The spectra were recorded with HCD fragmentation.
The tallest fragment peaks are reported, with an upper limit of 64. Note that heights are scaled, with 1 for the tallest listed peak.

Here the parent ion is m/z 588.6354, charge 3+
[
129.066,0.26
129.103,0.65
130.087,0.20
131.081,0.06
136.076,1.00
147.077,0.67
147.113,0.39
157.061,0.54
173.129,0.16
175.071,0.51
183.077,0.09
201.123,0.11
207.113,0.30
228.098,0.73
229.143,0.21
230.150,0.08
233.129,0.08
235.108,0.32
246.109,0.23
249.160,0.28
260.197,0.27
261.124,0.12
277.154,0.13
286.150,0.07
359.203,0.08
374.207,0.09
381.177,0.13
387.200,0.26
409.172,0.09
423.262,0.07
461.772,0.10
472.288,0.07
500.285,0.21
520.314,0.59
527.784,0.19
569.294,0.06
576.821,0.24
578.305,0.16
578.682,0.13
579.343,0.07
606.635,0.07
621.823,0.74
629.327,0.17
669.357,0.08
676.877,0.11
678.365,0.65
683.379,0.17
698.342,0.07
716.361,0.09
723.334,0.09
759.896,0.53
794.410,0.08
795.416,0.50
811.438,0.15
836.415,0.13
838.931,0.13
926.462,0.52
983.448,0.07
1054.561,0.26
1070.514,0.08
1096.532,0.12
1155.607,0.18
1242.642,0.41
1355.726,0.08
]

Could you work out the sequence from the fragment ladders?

The precursor appears at m/z 588.6354 with charge 3+; its neutral mass is 1762.884 Da.

Stepping through the y ions from the C-terminus, beginning from water plus a proton (19.018):
y1 147.113: +128.095 = K
y2 260.197: +113.084 = L/I
y3 423.262: +163.065 = Y
y4 520.314: +97.052 = P
y5 683.379: +163.065 = Y
y6 811.438: +128.059 = Q
y7 926.462: +115.024 = D
y8 1054.561: +128.099 = K
y9 1155.607: +101.046 = T
y10 1242.642: +87.035 = S
y11 1355.726: +113.084 = L/I
The last y ion falls 408.17 short of MH+, which corresponds to a gap, left open

We read the b series from the N-terminus, starting from a proton (1.007):
b2 175.071: +174.064 = a mass that would fit S + S
b3 246.109: +71.038 = A
b4 409.172: +163.063 = Y

Partial sequence: <174.064>AYLSTKDQYPYLK. Read L as L or I.

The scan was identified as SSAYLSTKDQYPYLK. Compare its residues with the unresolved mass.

174.064 = SS (calculated 174.064)
Total: 1762.878 Da calculated, 1762.884 Da from the precursor.

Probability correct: 99%
Assignments: 136.08 imm. Y, 621.82 y10^2+, 228.10 b3-18, 147.08 a2, 678.37 y11^2+, 129.10 y1-18, 520.31 y4, 157.06 b2-18, 759.90 y12^2+, 926.46 y7, 175.07 b2, 795.42 y13^2+, 1242.64 y10, 147.11 y1, 235.11 int AY, 207.11 int AY-28, 249.16 int YL-28, 260.20 y2, 1054.56 y8, 246.11 b3, 130.09 y1-17, 527.78 y8^2+, 1155.61 y9, 683.38 y5, 578.31 y9^2+, 173.13 int LS-28, 811.44 y6, 381.18 a4, 277.15 int YL, 838.93 y14^2+, 261.12 int YP, 201.12 int LS, 409.17 b4, 374.21 int PYL, 794.41 y6-17, 669.36 y11-18^2+, 233.13 int YP-28, 1355.73 y11, 230.15 int TK, 423.26 y3